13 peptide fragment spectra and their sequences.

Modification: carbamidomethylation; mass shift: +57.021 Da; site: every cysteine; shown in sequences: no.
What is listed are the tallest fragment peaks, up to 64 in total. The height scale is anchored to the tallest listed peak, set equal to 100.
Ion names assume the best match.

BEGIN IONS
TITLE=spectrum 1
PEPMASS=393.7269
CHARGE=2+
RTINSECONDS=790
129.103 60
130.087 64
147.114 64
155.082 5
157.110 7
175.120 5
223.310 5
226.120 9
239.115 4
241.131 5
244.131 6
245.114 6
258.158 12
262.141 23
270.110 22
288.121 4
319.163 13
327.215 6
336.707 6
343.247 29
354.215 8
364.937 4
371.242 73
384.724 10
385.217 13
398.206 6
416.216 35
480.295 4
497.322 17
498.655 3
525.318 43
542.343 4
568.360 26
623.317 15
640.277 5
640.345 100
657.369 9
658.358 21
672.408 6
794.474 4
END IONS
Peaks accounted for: y1 147.114, y2 262.141, y3 319.163, y4 416.216, b2 258.158, b3 371.242, b5 525.318, b6 640.345, y1-18 129.103, y1-17 130.087, y2-18 244.131, y2-17 245.114, y4-18 398.206, b2-17 241.131, b3-17 354.215, b6-17 623.317, a3 343.247, a5 497.322, p-18^2+ 384.724, p-17^2+ 385.217, int(PG) 155.082, int(PGD) 270.110
Putative IDs:
#1 RTLPGDK (confidence 99%)

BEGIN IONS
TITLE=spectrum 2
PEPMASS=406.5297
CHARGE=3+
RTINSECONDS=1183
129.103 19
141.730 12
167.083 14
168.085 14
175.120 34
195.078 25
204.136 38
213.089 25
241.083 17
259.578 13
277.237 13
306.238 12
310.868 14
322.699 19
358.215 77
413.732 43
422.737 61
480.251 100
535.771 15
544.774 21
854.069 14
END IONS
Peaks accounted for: y1 175.120, y5^2+ 322.699, y6^2+ 358.215, y7^2+ 422.737, y8^2+ 480.251, y9^2+ 544.774, y7-18^2+ 413.732, y9-18^2+ 535.771, b2-18 241.083
Putative IDs:
#1 EEDEARELAR (confidence 99%)

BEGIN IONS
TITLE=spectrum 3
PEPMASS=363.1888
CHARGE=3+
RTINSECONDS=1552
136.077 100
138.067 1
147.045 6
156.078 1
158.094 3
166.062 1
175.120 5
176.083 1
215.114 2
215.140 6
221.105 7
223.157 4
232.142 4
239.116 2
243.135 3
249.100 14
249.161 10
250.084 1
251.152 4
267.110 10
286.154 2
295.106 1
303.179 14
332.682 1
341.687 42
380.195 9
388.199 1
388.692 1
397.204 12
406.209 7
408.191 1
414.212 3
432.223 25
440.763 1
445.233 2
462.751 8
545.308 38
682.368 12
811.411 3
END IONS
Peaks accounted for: y1 175.120, y2 232.142, y3 303.179, y4 432.223, y5 545.308, y6 682.368, y6^2+ 341.687, y7 811.411, y7^2+ 406.209, y8^2+ 462.751, y1-17 158.094, y2-17 215.114, y3-17 286.154, y4-18 414.212, y6-18^2+ 332.682, y7-18^2+ 397.204, a2 249.161, int(LE-28) 215.140, int(HL-28) 223.157, int(EH-28) 239.116, int(LE) 243.135, int(EH-18) 249.100, int(HL) 251.152, int(EH) 267.110, int(LEH) 380.195, immonium Y 136.077
Putative IDs:
#1 YLEHLEAGR (confidence 99%)

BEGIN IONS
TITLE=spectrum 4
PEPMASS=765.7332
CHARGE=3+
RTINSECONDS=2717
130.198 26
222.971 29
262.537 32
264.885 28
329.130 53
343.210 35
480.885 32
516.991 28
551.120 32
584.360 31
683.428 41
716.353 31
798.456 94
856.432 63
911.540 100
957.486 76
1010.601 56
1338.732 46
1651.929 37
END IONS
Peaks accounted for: y3 343.210, y5 584.360, y6 683.428, y7 798.456, y8 911.540, y9 1010.601, y12 1338.732, b8 856.432, b9 957.486, int(PAC) 329.130
Putative IDs:
#1 VARGEQSQTPACVLDVQLPAR (confidence 90%)

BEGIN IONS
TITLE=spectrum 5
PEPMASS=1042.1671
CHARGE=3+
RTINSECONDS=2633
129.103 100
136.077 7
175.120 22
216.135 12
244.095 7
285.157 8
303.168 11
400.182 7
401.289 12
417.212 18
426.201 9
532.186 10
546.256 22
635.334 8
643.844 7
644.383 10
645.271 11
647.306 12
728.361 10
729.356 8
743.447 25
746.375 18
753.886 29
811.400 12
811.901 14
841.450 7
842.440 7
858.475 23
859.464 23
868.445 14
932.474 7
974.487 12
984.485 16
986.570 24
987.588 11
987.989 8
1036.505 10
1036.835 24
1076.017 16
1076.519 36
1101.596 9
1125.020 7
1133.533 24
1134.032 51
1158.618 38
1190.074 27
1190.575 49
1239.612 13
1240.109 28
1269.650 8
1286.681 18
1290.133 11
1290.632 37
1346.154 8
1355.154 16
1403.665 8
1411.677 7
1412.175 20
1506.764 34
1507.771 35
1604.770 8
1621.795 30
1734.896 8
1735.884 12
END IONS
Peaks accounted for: y1 175.120, y3 401.289, y5 644.383, y6 743.447, y7 858.475, y8 986.570, y9 1101.596, y10 1158.618, y11 1286.681, y11^2+ 643.844, y13 1506.764, y13^2+ 753.886, y14 1621.795, y14^2+ 811.400, y18^2+ 1076.017, y19^2+ 1133.533, y20^2+ 1190.074, y21^2+ 1239.612, y22^2+ 1290.133, y24^2+ 1411.677, b3 303.168, b4 417.212, b5 546.256, b6 647.306, b7 746.375, b8 859.464, b9 974.487, b20^2+ 1134.032, y11-17 1269.650, y11-17^2+ 635.334, y14-17 1604.770, y23-17^2+ 1346.154, b3-18 285.157, b4-17 400.182, b7-18 728.361, b8-18 841.450, b20-18^2+ 1125.020, p-17^3+ 1036.505, int(SK) 216.135, int(NE) 244.095, int(DCQQ) 532.186, immonium Y 136.077, y14^2+ isotope 811.901, p-17^3+ isotope 1036.835, y18^2+ isotope 1076.519, y20^2+ isotope 1190.575, y21^2+ isotope 1240.109, y24^2+ isotope 1412.175, y13 isotope 1507.771
Putative IDs:
#1 SSKNETVIDCQQIDGYQGDKDVNELLR (confidence 99%)

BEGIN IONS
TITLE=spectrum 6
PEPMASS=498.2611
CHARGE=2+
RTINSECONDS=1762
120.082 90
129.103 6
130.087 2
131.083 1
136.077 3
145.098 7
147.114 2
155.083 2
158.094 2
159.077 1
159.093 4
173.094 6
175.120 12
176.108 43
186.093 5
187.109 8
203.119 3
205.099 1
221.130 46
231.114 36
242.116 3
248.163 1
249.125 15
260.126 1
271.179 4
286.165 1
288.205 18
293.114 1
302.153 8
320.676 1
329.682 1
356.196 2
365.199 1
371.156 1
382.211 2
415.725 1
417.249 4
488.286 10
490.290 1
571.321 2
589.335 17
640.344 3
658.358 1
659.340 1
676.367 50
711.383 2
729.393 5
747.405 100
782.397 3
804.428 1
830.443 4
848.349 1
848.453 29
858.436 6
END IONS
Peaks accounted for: y1 175.120, y2 288.205, y3 417.249, y4 488.286, y5 589.335, y6 676.367, y7 747.405, y8 848.453, b2 249.125, y1-17 158.094, y2-17 271.179, y5-18 571.321, y5-18^2+ 286.165, y6-18 658.358, y6-17 659.340, y6-18^2+ 329.682, y7-18 729.393, y7-18^2+ 365.199, y8-18 830.443, y8-18^2+ 415.725, b2-18 231.114, b3-18 302.153, a2 221.130, int(AS-28) 131.083, int(TA-28) 145.098, int(TA-18) 155.083, int(AS) 159.077, int(TA) 173.094, int(TAS-18) 242.116, int(TAS) 260.126, immonium F 120.082
Putative IDs:
#1 FTASTAELR (confidence 99%)

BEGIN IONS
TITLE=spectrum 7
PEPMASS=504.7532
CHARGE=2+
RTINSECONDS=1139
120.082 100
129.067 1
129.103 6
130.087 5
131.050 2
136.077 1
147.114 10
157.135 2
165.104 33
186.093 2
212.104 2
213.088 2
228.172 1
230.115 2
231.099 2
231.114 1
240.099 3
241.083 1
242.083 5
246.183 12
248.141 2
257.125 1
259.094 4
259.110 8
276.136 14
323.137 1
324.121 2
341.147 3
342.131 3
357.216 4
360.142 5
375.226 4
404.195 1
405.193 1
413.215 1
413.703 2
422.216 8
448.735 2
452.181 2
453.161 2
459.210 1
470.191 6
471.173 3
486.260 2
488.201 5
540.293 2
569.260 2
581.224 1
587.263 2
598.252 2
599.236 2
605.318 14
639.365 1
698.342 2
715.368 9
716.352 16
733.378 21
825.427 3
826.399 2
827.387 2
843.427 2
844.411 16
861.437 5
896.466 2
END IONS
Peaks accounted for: y1 147.114, y2 246.183, y3 375.226, y5 605.318, y6 733.378, y7 861.437, b2 276.136, b3 404.195, y1-18 129.103, y1-17 130.087, y2-18 228.172, y3-18 357.216, y4-18 486.260, y6-18 715.368, y6-17 716.352, y7-18 843.427, y7-17 844.411, y7-18^2+ 422.216, b2-17 259.110, a2 248.141, int(QT-18) 212.104, int(TE-18) 213.088, int(QT) 230.115, int(TE) 231.099, int(EE-18) 241.083, int(QQ) 257.125, int(EE) 259.094, int(TEE-18) 342.131, int(TEE) 360.142, int(TEEV) 459.210, int(QTEE) 488.201, immonium F 120.082
Putative IDs:
#1 FQQTEEVK (confidence 99%)

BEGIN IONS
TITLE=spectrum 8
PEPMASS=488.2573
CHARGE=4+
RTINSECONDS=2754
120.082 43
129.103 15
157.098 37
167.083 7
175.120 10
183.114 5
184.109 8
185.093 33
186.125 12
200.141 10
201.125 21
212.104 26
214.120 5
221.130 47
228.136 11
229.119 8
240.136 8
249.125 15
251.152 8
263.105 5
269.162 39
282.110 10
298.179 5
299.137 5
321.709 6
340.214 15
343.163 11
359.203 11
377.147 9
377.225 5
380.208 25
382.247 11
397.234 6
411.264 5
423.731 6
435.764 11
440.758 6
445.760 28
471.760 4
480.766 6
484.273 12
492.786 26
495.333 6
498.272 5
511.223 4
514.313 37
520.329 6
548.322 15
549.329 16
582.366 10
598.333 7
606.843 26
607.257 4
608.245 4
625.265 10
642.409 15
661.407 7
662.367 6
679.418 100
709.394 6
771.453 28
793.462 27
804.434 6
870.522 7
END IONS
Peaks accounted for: y1 175.120, y4 514.313, y5 642.409, y5^2+ 321.709, y6 771.453, y7 870.522, y7^2+ 435.764, y8^2+ 492.786, y9^2+ 549.329, y10^2+ 606.843, b2 249.125, b4 511.223, b5 625.265, y6-18^2+ 377.225, y8-17^2+ 484.273, y10-17^2+ 598.333, b5-18 607.257, b5-17 608.245, a2 221.130, int(DNI) 343.163, int(FDN) 377.147, immonium F 120.082
Putative IDs:
#1 TFFDNIDLNVEKPNKR (confidence 99%)

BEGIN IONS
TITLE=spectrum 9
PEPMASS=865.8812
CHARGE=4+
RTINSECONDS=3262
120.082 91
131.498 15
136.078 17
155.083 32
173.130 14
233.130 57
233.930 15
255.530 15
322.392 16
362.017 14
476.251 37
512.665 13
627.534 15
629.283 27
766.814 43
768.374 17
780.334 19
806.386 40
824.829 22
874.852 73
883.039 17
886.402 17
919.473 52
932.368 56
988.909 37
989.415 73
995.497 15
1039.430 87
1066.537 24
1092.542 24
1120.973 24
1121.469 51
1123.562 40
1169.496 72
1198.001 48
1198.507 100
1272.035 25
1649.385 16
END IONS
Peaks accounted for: y4 476.251, y10^2+ 629.283, y12^2+ 766.814, y14^2+ 874.852, y15^2+ 932.368, y16^2+ 988.909, y17^2+ 1039.430, y18^2+ 1120.973, y19^2+ 1169.496, y20^2+ 1198.001, b2 155.083, b9 806.386, b10 919.473, b11 1066.537, b12 1123.562, immonium F 120.082, immonium Y 136.078, y16^2+ isotope 989.415, y18^2+ isotope 1121.469, y20^2+ isotope 1198.507
Putative IDs:
#1 GPHAASLGDLFGPYTLDTDCDEYRSMDEATR (confidence 90%)

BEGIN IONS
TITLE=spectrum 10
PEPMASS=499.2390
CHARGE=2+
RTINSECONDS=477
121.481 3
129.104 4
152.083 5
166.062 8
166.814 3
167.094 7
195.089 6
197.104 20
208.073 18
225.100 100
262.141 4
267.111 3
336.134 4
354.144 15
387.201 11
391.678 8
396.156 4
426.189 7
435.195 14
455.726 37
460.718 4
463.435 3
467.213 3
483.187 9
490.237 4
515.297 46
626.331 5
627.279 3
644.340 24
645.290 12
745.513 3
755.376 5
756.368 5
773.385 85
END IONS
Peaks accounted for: y2 262.141, y4 515.297, y5 644.340, y6 773.385, y7^2+ 455.726, b2 225.100, b3 354.144, b4 483.187, b7^2+ 426.189, y1-18 129.104, y5-18 626.331, y6-18 755.376, b3-18 336.134, a2 197.104, p-18^2+ 490.237, int(HE) 267.111, int(HEE) 396.156
Putative IDs:
#1 SHEEPRDK (confidence 99%)

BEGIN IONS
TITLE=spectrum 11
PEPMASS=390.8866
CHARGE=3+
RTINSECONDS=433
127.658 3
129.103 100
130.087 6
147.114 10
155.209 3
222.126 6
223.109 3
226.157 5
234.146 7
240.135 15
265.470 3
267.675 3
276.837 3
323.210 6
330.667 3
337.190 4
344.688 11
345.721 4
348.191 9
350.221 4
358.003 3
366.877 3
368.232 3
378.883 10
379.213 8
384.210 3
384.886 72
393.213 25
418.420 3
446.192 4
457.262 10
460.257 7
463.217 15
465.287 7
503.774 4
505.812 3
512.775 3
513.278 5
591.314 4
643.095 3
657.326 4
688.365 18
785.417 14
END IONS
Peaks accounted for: y1 147.114, y2 234.146, y3 348.191, y4 463.217, y5 591.314, y6 688.365, y6^2+ 344.688, y7 785.417, y7^2+ 393.213, y8^2+ 457.262, b9^2+ 512.775, y1-18 129.103, y1-17 130.087, y4-17 446.192, y4-18^2+ 223.109, y7-18^2+ 384.210, b2-18 240.135, b3-18 368.232, b4-18 465.287, b6-18^2+ 345.721, b8-18^2+ 460.257, b9-18^2+ 503.774, p-18^3+ 384.886, int(KP) 226.157, int(KPP) 323.210
Putative IDs:
#1 EKKPPKDNSK (confidence 99%)

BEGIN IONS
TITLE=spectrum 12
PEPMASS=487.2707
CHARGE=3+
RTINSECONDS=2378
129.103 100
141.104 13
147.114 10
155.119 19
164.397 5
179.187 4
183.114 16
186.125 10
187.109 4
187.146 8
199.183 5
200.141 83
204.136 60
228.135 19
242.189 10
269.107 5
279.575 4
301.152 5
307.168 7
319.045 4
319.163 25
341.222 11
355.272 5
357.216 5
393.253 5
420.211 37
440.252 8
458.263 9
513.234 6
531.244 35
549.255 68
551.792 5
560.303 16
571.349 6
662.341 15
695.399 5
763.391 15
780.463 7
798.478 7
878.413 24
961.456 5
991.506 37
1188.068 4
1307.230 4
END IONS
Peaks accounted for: y1 147.114, y2 204.136, y3 319.163, y4 420.211, y5 549.255, y6 662.341, y7 763.391, y8 878.413, y9 991.506, y10^2+ 560.303, b2 228.135, b3 341.222, b7 798.478, y1-18 129.103, y2-18 186.125, y2-17 187.109, y3-18 301.152, y5-18 531.244, y10-17^2+ 551.792, b7-18 780.463, a2 200.141, int(IK) 242.189, int(LIK) 355.272, int(KLD) 357.216, int(KLDT) 458.263
Putative IDs:
#1 NLIKLDTIETDGK (confidence 99%)

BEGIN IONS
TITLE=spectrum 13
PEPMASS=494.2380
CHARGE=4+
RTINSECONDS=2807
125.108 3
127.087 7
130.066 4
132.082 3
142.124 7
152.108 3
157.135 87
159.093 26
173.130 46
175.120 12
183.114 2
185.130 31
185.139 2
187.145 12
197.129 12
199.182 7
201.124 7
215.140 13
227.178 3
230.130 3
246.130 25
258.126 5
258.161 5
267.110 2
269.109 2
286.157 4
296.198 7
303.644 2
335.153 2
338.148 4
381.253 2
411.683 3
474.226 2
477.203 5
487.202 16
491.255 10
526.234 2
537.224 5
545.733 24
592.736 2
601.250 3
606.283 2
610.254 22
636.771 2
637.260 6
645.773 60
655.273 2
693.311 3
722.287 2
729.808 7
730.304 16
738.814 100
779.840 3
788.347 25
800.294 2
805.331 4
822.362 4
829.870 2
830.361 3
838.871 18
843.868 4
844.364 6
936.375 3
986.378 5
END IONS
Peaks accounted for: y1 175.120, y3 491.255, y3^2+ 246.130, y4 606.283, y4^2+ 303.644, y6 822.362, y6^2+ 411.683, y7^2+ 477.203, y8^2+ 545.733, y9^2+ 610.254, y10^2+ 645.773, y11^2+ 738.814, y12^2+ 788.347, y13^2+ 838.871, b2 185.130, y3-17 474.226, y6-17 805.331, y7-17 936.375, y8-17^2+ 537.224, y9-18^2+ 601.250, y10-18^2+ 636.771, y10-17^2+ 637.260, y11-18^2+ 729.808, y11-17^2+ 730.304, y12-17^2+ 779.840, y13-18^2+ 829.870, y13-17^2+ 830.361, b4-18 381.253, a2 157.135, int(TV-28) 173.130, int(TV-18) 183.114, int(LT-28) 187.145, int(LT-18) 197.129, int(LL-28) 199.182, int(TV) 201.124, int(LT) 215.140, int(LL) 227.178, int(WA-28) 230.130, int(WA) 258.126, int(VW-28) 258.161, int(EH) 267.110, int(HM) 269.109, int(VW) 286.157, int(AEH) 338.148, immonium W 159.093
Putative IDs:
#1 ALLTVWAEHMSEDCRR (confidence 99%)

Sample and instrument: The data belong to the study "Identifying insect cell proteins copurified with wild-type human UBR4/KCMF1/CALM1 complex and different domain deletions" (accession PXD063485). The sample was sourced from Trichoplusia ni. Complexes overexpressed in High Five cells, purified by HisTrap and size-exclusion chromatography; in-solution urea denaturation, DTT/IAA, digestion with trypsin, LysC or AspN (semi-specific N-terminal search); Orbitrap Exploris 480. The sample: strain: High Five cells; material: purified recombinant human UBR4/KCMF1/CALM1 complex with copurified insect proteins; extract: HisTrap affinity and size-exclusion purification. For digestion, trypsin was used. Mass spectrometer Orbitrap Exploris 480, fragmentation HCD.